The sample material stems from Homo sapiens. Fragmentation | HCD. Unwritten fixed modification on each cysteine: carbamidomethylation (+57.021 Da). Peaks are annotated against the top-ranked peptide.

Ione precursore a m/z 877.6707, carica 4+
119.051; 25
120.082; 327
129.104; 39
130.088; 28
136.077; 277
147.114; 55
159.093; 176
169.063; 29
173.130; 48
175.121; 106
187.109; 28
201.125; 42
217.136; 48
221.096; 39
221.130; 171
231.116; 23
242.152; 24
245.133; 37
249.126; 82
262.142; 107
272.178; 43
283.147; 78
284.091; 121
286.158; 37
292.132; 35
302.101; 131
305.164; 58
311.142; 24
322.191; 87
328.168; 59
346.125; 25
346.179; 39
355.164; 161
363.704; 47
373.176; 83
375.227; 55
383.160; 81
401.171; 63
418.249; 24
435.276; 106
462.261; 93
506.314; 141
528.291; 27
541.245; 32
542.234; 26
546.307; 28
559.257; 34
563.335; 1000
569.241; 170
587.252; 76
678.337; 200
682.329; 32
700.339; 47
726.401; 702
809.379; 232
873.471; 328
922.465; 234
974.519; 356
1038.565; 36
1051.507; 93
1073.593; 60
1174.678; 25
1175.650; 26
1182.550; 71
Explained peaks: Imm-F at 120.082, y1-H2O at 129.104, y1-NH3 at 130.088, Imm-Y at 136.077, y1 at 147.114, Imm-W at 159.093, internal GAL at 242.152, y2 at 262.142, a2 at 283.147, internal EGD-H2O at 284.091, internal YGA at 292.132, internal EGD at 302.101, b2 at 311.142, y3 at 375.227, internal EGDV at 401.171, y4 at 462.261, internal LFRE at 546.307, y6 at 678.337, y7 at 809.379, y8 at 922.465, y9 at 1051.507, y10 at 1182.550
Putative peptide: FYTVTFYGALFREGDVWICMELMDTSLDK
Confidence: 90%
Monoisotopic mass: 3506.6237 Da | Mass error: +8.6 ppm | Bond coverage: 10 of 28 | Species: Homo sapiens | Observed mass: 3506.654 Da